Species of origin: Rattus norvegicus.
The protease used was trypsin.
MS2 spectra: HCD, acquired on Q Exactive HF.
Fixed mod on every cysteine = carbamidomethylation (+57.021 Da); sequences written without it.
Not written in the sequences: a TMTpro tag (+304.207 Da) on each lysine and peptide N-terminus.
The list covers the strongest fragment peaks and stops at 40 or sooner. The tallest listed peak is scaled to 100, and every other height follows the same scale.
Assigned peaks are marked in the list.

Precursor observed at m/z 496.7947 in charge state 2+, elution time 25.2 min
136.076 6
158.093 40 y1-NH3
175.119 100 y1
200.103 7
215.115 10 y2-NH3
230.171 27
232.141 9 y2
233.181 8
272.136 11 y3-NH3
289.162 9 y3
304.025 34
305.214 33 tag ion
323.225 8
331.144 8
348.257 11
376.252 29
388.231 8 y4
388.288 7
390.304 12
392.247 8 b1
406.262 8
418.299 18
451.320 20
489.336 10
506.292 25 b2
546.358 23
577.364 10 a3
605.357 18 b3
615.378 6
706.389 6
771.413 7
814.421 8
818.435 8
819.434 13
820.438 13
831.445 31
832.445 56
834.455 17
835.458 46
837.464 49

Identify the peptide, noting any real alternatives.
SNVVGGR
Conf.: confident